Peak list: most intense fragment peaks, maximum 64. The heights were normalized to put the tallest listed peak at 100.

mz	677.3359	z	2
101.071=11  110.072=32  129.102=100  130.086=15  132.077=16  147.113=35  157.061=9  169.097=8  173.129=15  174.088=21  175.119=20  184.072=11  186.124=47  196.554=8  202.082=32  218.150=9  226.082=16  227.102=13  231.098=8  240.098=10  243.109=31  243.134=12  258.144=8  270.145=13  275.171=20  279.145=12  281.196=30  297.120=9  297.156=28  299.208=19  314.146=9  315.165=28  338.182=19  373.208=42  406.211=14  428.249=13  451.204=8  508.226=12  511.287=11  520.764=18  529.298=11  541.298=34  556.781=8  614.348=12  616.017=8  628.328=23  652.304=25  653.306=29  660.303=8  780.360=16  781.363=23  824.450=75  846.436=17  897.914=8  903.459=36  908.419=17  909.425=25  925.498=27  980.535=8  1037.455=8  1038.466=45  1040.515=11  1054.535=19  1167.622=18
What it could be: {"NQAHGPLTEMGAK": 0.99}
Modified residues: none | Error: +4.8 ppm | Matched intensity: 31% | Bond coverage: 8 of 12 | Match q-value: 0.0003
Fragment matches:
101.071=11[Imm-Q]  110.072=32[Imm-H]  129.102=100[y1-H2O]  130.086=15[y1-NH3]  132.077=16[unknown]  147.113=35[y1]  157.061=9[unknown]  169.097=8[unknown]  173.129=15[unknown]  174.088=21[unknown]  175.119=20[unknown]  184.072=11[unknown]  186.124=47[unknown]  196.554=8[unknown]  202.082=32[unknown]  218.150=9[y2]  226.082=16[b2-NH3]  227.102=13[unknown]  231.098=8[unknown]  240.098=10[unknown]  243.109=31[b2]  243.134=12[unknown]  258.144=8[y3-NH3]  270.145=13[unknown]  275.171=20[y3]  279.145=12[unknown]  281.196=30[unknown]  297.120=9[b3-NH3]  297.156=28[unknown]  299.208=19[unknown]  314.146=9[b3]  315.165=28[unknown]  338.182=19[unknown]  373.208=42[unknown]  406.211=14[y4]  428.249=13[unknown]  451.204=8[b4]  508.226=12[b5]  511.287=11[unknown]  520.764=18[y10²⁺]  529.298=11[unknown]  541.298=34[unknown]  556.781=8[unknown]  614.348=12[unknown]  616.017=8[unknown]  628.328=23[unknown]  652.304=25[unknown]  653.306=29[unknown]  660.303=8[unknown]  780.360=16[unknown]  781.363=23[unknown]  824.450=75[unknown]  846.436=17[y8]  897.914=8[unknown]  903.459=36[y9]  908.419=17[unknown]  909.425=25[unknown]  925.498=27[unknown]  980.535=8[unknown]  1037.455=8[unknown]  1038.466=45[unknown]  1040.515=11[y10]  1054.535=19[unknown]  1167.622=18[unknown]
Probable co-eluting peptide: NSIEQQGQEYR, charge 2, m/z 676.32; its peaks: 175.119 is y1, 202.082 is b2, 315.165 is b3, 338.182 is y2, 652.304 is y5, 780.360 is y6, 908.419 is y7

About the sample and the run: The sample analysed here came from Sparus aurata. The digesting enzyme was trypsin. The mass spectrometer used for acquisition was Q Exactive.